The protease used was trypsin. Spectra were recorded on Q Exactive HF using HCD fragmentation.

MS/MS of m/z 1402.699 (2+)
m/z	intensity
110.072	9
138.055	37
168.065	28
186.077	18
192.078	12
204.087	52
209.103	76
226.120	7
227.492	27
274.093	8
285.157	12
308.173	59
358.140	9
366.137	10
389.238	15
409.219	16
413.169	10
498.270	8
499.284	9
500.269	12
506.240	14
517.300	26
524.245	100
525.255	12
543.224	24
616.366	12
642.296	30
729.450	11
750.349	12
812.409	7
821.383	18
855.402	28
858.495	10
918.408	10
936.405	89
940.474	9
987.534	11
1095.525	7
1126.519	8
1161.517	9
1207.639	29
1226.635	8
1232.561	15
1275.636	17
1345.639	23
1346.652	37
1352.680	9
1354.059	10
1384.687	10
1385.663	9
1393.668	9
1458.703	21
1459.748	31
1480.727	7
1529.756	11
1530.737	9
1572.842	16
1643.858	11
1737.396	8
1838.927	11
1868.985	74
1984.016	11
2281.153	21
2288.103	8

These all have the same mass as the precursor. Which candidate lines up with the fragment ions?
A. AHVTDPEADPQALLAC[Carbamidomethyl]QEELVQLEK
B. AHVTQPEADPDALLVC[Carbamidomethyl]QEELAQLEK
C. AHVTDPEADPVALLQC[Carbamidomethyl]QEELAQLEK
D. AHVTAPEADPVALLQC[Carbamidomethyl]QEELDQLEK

Result: A, AHVTDPEADPQALLAC[Carbamidomethyl]QEELVQLEK.

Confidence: very strong
Peak assignments:
b5+ 524.25
b9+ 936.41
b2+ 209.10
y16+ 1868.99
b3+ 308.17
y11+ 1346.65
y12+ 1459.75
y4+ 517.30
b13+ 1345.64
y20+ 2281.15
b14+ 1458.70
b8+ 821.38
y10+ 1275.64
y13+ 1572.84
b4+ 409.22
y3+ 389.24
b12+ 1232.56
b5-H2O+ 506.24
b7+ 750.35
y4-NH3+ 500.27
y5+ 616.37
y6+ 729.45
y14+ 1643.86
y17+ 1984.02
y8+ 987.53
b15+ 1529.76
b9-H2O+ 918.41
internal DPEA 413.17
y7+ 858.50
prec-H2O++ 1393.67
b11+ 1161.52
Imm-H 110.07
y4-H2O+ 499.28
b21+ 2288.10
internal PQ 226.12